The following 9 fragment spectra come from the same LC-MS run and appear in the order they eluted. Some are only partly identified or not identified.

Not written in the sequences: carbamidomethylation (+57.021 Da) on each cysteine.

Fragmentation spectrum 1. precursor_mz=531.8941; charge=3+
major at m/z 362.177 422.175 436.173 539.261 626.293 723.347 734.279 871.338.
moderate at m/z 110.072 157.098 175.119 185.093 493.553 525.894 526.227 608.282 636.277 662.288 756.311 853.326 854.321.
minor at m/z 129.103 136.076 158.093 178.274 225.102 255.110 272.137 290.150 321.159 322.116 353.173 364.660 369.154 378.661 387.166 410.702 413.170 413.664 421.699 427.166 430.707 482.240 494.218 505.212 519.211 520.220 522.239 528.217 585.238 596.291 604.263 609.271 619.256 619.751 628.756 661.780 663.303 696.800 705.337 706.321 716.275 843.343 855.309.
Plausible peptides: {"DRDYS[Dehydrated]DHPSGGSYR": "45%", "DRDYSD[Dehydrated]HPSGGSYR": "40%", "something unlisted": "15%"}
Same sequence; the site is what is uncertain.
Peak identities, taking the likeliest candidate:
871.338 b7
362.177 y7^2+
626.293 y6
723.347 y7
734.279 b6
539.261 y5
436.173 b7^2+
110.072 imm. H
526.227 precursor-NH3^3+
525.894 precursor-H2O^3+
157.098 int(PS-CO)
175.119 y1
185.093 int(PS)
853.326 b7-H2O
493.553 y13^3+
608.282 y6-H2O
705.337 y7-H2O
706.321 y7-NH3
482.240 y4
136.076 imm. Y
843.343 a7
528.217 b9^2+
619.751 b12-H2O^2+
609.271 y6-NH3
661.780 y12^2+
387.166 b3
427.166 b7-H2O^2+
353.173 y7-H2O^2+
628.756 b12^2+
421.699 y8-H2O^2+
158.093 y1-NH3
430.707 y8^2+
604.263 y11^2+
585.238 b11^2+
322.116 int(S[Dehydrated]DH)
519.211 b9-H2O^2+
369.154 b3-H2O
255.110 b2-NH3
716.275 b6-H2O
272.137 b2
619.256 b5
321.159 y2-NH3
522.239 y5-NH3

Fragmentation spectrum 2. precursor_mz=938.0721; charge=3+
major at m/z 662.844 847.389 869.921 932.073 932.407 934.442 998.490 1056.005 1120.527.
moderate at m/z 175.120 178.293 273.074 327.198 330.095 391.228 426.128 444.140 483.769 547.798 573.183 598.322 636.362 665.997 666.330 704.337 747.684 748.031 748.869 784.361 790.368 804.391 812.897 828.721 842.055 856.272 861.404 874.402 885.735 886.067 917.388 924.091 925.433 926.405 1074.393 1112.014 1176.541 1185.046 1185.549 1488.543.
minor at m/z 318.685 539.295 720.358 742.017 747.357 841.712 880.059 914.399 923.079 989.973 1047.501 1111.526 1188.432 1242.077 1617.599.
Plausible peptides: {"[Formyl]-EDGNEEDKENQGDETQGQQPPQRR": "90%"}
Precursor mass error: +0.6 ppm
Bond coverage: 19 of 23
Protein match: Y-box-binding protein 1 (YBX1, P67809)
Stretches of unproven order: G17-Q18, P20-R23
Peak identities:
932.407 precursor-NH3^3+
847.389 y22^3+
934.442 y16^2+
662.844 y11^2+
869.921 y15^2+
932.073 precursor-H2O^3+
1056.005 y18^2+
998.490 y17^2+
1120.527 y19^2+
327.198 y5^2+
748.869 y13^2+
886.067 y23^3+ M+1
1185.549 y20^2+ M+1
573.183 b5
598.322 y10^2+
273.074 b2
1185.046 y20^2+
636.362 y5-NH3
812.897 y14^2+
885.735 y23^3+
1074.393 b9
444.140 b4
1488.543 b13
175.120 y1
330.095 b3
483.769 y8^2+
1176.541 y20-NH3^2+
925.433 y16-H2O^2+
547.798 y9^2+
1112.014 y19-NH3^2+
804.391 y14-NH3^2+
861.404 y15-NH3^2+
391.228 y6^2+
426.128 b4-H2O
1188.432 b10
318.685 y5-NH3^2+
720.358 y12^2+
1111.526 y19-H2O^2+
1242.077 y21^2+
1617.599 b14
989.973 y17-NH3^2+

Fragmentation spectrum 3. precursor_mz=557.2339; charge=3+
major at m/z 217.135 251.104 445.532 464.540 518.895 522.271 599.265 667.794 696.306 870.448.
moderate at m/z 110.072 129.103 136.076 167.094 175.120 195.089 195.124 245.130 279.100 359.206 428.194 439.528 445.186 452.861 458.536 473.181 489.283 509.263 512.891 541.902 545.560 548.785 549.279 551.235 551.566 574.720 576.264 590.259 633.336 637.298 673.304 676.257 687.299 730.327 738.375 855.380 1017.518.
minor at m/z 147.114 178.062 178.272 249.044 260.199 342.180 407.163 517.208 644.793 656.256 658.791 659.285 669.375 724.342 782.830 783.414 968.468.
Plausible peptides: {"DYGHSS[Formyl]SRDDYPSR": "30%", "DYGHS[Formyl]SSRDDYPSR": "30%", "DYGHSSS[Formyl]RDDYPSR": "30%"}
Same sequence; the site is what is uncertain.
Peak identities, taking the likeliest candidate:
696.306 y12^2+
251.104 a2
599.265 y10^2+
464.540 y12^3+
522.271 y4
445.532 y11^3+
518.895 y13^3+
667.794 y11^2+
551.566 precursor-NH3^3+
110.072 imm. H
136.076 imm. Y
175.120 y1
551.235 precursor-H2O^3+
195.089 int(GH)
359.206 y3
445.186 a4
167.094 int(GH-CO)
279.100 b2
574.720 b10^2+
687.299 y12-H2O^2+
637.298 y5
473.181 b4
590.259 y10-H2O^2+
517.208 b9^2+
659.285 y11-NH3^2+
658.791 y11-H2O^2+
656.256 b11^2+
342.180 y3-NH3

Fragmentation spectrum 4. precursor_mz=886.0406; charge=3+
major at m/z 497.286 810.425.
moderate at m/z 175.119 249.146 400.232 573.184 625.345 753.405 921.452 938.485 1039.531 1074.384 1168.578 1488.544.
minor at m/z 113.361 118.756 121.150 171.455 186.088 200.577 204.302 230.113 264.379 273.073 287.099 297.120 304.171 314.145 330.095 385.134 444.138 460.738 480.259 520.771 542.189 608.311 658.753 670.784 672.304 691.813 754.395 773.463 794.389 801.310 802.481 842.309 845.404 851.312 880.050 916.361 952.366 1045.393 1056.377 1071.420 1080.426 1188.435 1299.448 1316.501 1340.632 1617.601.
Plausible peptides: {"[Formyl]-EDGNEEDKENQGDETQGQQPPQR": "85%", "something unlisted": "15%"}
Precursor mass error: +3.1 ppm
Bond coverage: 16 of 22
Protein match: Y-box-binding protein 1 (YBX1, P67809)
Stretches of unproven order: E1-D2, E6-E9, G12-D13, P21-Q22
Peak identities:
497.286 y4
810.425 y7
938.485 y8
625.345 y5
249.146 y4^2+
400.232 y3
573.184 b5
753.405 y6
1074.384 b9
1488.544 b13
1039.531 y9
175.119 y1
1168.578 y10
921.452 y8-NH3
314.145 int(QGQ)
186.088 int(QG)
1188.435 b10
480.259 y4-NH3
1080.426 b19^2+
1617.601 b14
273.073 b2
444.138 b4
330.095 b3
1056.377 b9-H2O
1316.501 b11
608.311 y5-NH3
1340.632 y12
658.753 b11^2+
880.050 precursor-H2O^3+
952.366 b17^2+
1071.420 b19-H2O^2+
851.312 b15-NH3^2+
230.113 int(TQ)
287.099 int(DGN)

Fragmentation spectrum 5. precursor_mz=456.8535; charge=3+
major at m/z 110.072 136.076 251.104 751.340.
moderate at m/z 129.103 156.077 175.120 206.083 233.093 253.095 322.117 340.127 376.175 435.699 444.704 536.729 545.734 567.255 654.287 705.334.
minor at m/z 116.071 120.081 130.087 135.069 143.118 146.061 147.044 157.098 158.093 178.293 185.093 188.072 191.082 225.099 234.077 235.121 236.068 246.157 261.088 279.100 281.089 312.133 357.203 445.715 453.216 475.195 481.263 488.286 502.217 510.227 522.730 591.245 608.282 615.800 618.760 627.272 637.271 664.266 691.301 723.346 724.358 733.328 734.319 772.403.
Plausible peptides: {"DYSDHPSGGS[Formyl]YR": "85%", "something unlisted": "15%"}
Precursor mass error: +0.6 ppm
Bond coverage: 9 of 11
Stretches of unproven order: S10-Y11
Peak identities:
751.340 y7
251.104 a2
110.072 imm. H
136.076 imm. Y
340.127 int(SDH)
322.117 int(SDH-H2O)
654.287 y6
545.734 y10^2+
376.175 y7^2+
253.095 int(DH)
567.255 y5
444.704 y8^2+
435.699 y8-H2O^2+
536.729 y10-H2O^2+
175.120 y1
235.121 int(HP)
279.100 b2
734.319 y7-NH3
733.328 y7-H2O
261.088 b2-H2O
627.272 y11^2+
225.099 int(DH-CO)
502.217 y9^2+
185.093 int(PS)
157.098 int(PS-CO)
158.093 y1-NH3
453.216 y3

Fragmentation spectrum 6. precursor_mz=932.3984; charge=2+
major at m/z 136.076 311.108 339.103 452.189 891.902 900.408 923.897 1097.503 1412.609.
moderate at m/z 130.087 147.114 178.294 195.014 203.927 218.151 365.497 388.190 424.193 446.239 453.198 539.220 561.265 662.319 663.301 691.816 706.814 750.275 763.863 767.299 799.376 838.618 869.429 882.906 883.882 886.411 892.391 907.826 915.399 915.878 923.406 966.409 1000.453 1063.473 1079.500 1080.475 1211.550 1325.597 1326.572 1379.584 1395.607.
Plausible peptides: {"[Formyl]-M[Oxidation]YLSNNPNSHTDNNAK": "90%"}
Precursor mass error: -1.7 ppm
Bond coverage: 13 of 15
Protein match: Transcription factor AP-2-alpha (TFAP2A, P05549)
Stretches of unproven order: M1-Y2
Peak identities:
1097.503 y10
339.103 b2
900.408 precursor-CH4SO^2+
136.076 imm. Y
452.189 b3
923.897 precursor-NH3^2+
1412.609 y13
311.108 a2
706.814 y13^2+
662.319 y6
1080.475 y10-NH3
799.376 y7
446.239 y4
923.406 precursor-H2O^2+
886.411 y8
1211.550 y11
539.220 b4
663.301 y12^2+
1395.607 y13-NH3
1325.597 y12
750.275 b6-NH3
424.193 a3
561.265 y5
1079.500 y10-H2O
388.190 b3-CH4SO
767.299 b6
218.151 y2
1000.453 y9
147.114 y1
130.087 y1-NH3

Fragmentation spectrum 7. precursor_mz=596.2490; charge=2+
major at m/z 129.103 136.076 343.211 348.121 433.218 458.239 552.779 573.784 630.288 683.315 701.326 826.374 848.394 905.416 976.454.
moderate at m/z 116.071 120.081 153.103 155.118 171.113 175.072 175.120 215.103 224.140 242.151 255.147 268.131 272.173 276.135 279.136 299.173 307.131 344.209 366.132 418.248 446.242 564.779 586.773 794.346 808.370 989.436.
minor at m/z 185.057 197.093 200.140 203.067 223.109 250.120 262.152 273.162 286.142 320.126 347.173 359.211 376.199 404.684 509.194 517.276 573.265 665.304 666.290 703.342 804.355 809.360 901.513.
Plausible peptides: {"DSYE[Methyl]SYGNSR": "90%"}
Precursor mass error: -0.5 ppm
Bond coverage: 7 of 9
Stretches of unproven order: D1-S2, S5-Y6
Peak identities:
683.315 y6
136.076 imm. Y
826.374 y7
433.218 y4
348.121 b3-H2O
989.436 y8
175.120 y1
366.132 b3
175.072 a2
808.370 y7-H2O
203.067 b2
404.684 y7-H2O^2+
376.199 y3
665.304 y6-H2O
509.194 b4
262.152 y2
666.290 y6-NH3
185.057 b2-H2O

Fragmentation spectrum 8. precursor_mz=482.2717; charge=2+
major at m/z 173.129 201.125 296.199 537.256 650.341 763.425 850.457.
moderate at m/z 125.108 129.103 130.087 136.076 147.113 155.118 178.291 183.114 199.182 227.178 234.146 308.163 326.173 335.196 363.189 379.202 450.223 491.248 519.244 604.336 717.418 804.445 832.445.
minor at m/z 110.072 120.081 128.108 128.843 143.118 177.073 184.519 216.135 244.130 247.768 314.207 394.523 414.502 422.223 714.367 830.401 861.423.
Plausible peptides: {"LSLLSS[Formyl]TSK": "45%", "LSLLSST[Formyl]SK": "25%", "LSLLS[Formyl]STSK": "15%", "something unlisted": "15%"}
Same sequence; the site is what is uncertain.
Peak identities, taking the likeliest candidate:
850.457 y8
763.425 y7
650.341 y6
537.256 y5
173.129 a2
201.125 b2
296.199 b3-H2O
199.182 int(LL-CO)
519.244 y5-H2O
832.445 y8-H2O
183.114 b2-H2O
147.113 y1
234.146 y2
129.103 y1-H2O
227.178 int(LL)
450.223 y4
130.087 y1-NH3
335.196 y3
314.207 b3
216.135 y2-H2O

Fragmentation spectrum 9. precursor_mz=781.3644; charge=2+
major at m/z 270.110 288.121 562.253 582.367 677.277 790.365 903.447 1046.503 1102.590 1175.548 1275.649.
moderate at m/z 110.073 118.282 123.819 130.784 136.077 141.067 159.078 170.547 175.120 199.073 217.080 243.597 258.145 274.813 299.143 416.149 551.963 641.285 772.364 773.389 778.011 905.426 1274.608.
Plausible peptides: {"ASEVEE[Methyl]ILDGNDEK": "90%"}
Precursor mass error: -0.8 ppm
Bond coverage: 8 of 13
Protein match: SWI/SNF-related matrix-associated actin-dependent regulator of chromatin subfamily B member 1 (SMARCB1, Q12824)
Stretches of unproven order: A1-S2, G10-K14
Peak identities:
790.365 y7
1175.548 y10
677.277 y6
562.253 y5
903.447 y8
270.110 b3-H2O
288.121 b3
1046.503 y9
772.364 b7
1274.608 y11
641.285 b6-H2O
141.067 b2-H2O
258.145 y2-H2O
159.078 b2

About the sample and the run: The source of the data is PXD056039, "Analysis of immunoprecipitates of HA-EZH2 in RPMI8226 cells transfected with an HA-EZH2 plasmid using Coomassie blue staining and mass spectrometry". Material from Homo sapiens was analysed. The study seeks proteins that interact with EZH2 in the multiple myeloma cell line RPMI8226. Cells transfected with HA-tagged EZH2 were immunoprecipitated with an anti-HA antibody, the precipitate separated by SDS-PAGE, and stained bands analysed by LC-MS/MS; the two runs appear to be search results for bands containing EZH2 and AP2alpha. The peptides result from digestion with trypsin. These are HCD spectra acquired on LTQ Orbitrap.